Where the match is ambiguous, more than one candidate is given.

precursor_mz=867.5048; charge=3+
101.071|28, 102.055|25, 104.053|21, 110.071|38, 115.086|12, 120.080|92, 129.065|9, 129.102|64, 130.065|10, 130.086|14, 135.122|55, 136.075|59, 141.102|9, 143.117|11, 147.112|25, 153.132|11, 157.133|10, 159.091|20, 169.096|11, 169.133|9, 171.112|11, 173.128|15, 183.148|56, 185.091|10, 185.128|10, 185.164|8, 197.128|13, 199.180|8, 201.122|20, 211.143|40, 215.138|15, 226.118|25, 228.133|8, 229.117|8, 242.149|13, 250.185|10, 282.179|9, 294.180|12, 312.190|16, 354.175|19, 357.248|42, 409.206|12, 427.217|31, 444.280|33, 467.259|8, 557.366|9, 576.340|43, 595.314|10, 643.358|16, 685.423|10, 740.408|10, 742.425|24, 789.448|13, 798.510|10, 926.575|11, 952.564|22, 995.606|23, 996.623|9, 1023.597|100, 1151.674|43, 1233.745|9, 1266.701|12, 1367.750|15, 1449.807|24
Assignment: (+42.01)-MLSLRVPLAPITDPQQLQLSPLK
Confidence: 90%
Alternatives: n/a
Mass error: +5.9 ppm | Intensity explained: 50% | Backbone bonds with an ion: 13 of 22 | Source protein: Ribonucleoside-diphosphate reductase subunit M2 (RRM2, P31350) | Position in protein: 1-23 | Precursor neutral mass: 2599.493 Da | Residues the ladder does not order: M1-R5, P7-L8, P10-I11, P14-Q16, P21-L22
Labelled peaks:
imm Q: 101.07
imm M: 104.05
y(1)-H2O: 129.10
y(1)-NH3: 130.09
y(1): 147.11
PLA internal: 282.18
PIT-H2O internal: 294.18
PIT internal: 312.19
PQQ internal: 354.18
y(3): 357.25
PITD internal: 427.22
y(4): 444.28
PQQL internal: 467.26
y(5): 557.37
y(10)^2: 576.34
PQQLQ internal: 595.31
b(5): 643.36
y(6): 685.42
b(6): 742.43
y(14)^2: 789.45
y(7): 798.51
b(8): 952.56
a(9): 995.61
b(9): 1023.60
y(10): 1151.67
b(11): 1233.75
y(11): 1266.70
y(12): 1367.75
b(13): 1449.81

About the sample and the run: Derived from Homo sapiens. The proteins had been digested by trypsin. The method of fragmentation was HCD.